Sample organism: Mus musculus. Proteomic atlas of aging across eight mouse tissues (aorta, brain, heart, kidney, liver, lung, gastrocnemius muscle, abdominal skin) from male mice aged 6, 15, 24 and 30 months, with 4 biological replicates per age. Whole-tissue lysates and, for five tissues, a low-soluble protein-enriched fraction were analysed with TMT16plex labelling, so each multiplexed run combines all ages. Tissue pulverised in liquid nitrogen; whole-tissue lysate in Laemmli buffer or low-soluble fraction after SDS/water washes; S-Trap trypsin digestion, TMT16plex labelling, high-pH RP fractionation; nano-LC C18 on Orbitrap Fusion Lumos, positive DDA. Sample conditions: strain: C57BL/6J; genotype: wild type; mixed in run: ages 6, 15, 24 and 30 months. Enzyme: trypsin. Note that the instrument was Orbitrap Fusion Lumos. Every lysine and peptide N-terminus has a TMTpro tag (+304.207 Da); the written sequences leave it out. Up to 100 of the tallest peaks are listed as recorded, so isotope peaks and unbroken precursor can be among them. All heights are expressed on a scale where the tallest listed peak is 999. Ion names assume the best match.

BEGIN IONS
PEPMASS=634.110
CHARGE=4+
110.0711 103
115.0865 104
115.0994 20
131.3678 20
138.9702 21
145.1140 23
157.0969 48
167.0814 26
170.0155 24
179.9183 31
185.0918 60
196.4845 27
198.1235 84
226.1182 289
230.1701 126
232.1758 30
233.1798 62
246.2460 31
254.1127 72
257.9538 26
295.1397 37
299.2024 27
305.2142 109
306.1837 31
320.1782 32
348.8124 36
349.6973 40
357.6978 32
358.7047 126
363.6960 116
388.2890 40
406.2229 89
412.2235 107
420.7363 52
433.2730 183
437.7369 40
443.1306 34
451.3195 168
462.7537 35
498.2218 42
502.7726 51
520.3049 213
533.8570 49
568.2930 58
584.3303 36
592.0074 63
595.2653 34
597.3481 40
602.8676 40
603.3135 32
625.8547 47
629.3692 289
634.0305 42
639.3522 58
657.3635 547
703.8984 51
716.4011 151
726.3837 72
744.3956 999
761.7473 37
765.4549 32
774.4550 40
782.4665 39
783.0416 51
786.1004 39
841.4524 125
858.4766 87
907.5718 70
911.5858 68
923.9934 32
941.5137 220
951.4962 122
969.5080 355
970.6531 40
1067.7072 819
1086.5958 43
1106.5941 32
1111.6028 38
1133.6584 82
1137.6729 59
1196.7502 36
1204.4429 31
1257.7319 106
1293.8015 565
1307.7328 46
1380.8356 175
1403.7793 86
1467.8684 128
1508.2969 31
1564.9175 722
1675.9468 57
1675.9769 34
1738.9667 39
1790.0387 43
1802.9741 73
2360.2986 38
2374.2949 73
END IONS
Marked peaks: 451.3195 (y1 +K), 970.6531 (y3 +SK), 1067.7072 (y4 +P), 1196.7502 (y5 +E), 1293.8015 (y6 +P), 1380.8356 (y7 +S), 1467.8684 (y8 +S), 1564.9175 (y9 +P), 1790.0387 (y11 +PQ), 597.3481 (y11^3), 433.2730 (b1 +Q), 520.3049 (b2 +S), 657.3635 (b3 +H), 744.3956 (b4 +S), 841.4524 (b5 +P), 969.5080 (b6 +Q), 774.4550 (y9-NH3^2), 1675.9468 (y10-NH3), 639.3522 (b3-H2O), 320.1782 (b3-H2O^2), 726.3837 (b4-H2O), 363.6960 (b4-H2O^2), 412.2235 (b5-H2O^2), 951.4962 (b6-H2O), 568.2930 (b8-H2O^2), 629.3692 (a3), 716.4011 (a4), 941.5137 (a6), 157.0969 (internal-SP-CO), 167.0814 (internal-SP-H2O), 185.0918 (internal-SP), 198.1235 (internal-PQ-CO), 226.1182 (internal-PQ), 498.2218 (internal-PSSPE), 110.0711 (Imm-H), 305.2142 (whole tag)
Putative peptide: QSHSPQPSSPEPSKK
Reliability: 99%
Could also be: none
Mods: only the fixed ones
Monoisotopic mass: 2532.4118 Da
Matched intensity: 71%
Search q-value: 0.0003
Protein match: Junctophilin-1 (Jph1, Q9ET80)
Protein positions: 472-486
Organism: Mus musculus
Measured neutral mass: 2532.411 Da
Order not shown by the fragments: S13-K14